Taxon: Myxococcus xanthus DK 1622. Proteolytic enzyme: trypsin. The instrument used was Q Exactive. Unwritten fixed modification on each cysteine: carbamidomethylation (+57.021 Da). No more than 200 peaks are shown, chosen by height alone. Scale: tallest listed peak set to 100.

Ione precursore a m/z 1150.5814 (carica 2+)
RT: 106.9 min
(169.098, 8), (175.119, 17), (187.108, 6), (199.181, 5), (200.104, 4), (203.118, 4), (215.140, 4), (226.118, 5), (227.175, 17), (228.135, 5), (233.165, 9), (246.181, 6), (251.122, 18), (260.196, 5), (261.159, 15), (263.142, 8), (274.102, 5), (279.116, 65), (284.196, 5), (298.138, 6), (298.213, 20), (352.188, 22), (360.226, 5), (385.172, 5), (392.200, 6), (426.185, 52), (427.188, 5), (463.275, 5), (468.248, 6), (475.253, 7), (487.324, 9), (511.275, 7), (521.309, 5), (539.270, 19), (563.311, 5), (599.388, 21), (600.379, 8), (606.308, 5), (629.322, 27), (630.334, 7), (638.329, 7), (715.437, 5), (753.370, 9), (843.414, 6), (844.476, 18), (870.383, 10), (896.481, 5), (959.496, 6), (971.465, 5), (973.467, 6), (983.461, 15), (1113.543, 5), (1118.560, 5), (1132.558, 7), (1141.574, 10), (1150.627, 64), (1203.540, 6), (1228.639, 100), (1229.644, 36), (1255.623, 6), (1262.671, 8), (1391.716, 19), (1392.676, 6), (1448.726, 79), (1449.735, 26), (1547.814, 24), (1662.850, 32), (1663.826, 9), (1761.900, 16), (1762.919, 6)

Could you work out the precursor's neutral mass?
Neutral mass = 2 × (m/z − 1.00728) = 2299.148 Da.

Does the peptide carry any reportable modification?
No, none to report.

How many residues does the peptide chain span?
20 residues.

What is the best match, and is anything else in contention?
FMFLVDVGYPTADEEVQIVK
Assignment confidence: secure

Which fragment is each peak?
1228.639 y11, 1448.726 y13, 279.116 b2, 426.185 b3, 1229.644 y11+i, 1662.850 y15, 1449.735 y13+i, 1547.814 y14, 1391.716 y12, 539.270 b4, 251.122 a2, 844.476 y7, 1761.900 y16, 261.159 int(FL), 1141.574 precursor-H2O^2, 753.370 b6, 487.324 y4, 233.165 int(FL-CO), 511.275 a4, 638.329 b5, 475.253 int(FLVD), 959.496 y8, 246.181 y2, 392.200 int(MFL), 228.135 int(VQ), 715.437 y6, 360.226 int(FLV), 385.172 int(PTAD), 606.308 y11-NH3^2, 427.188 b3+i

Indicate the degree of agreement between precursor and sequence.
The calculated m/z comes out at 1150.5796, for an error of +1.6 ppm.

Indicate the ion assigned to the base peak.
The peak at m/z 1228.639 belongs to y11, i.e. the last 11 residues (PTADEEVQIVK), charge 1+.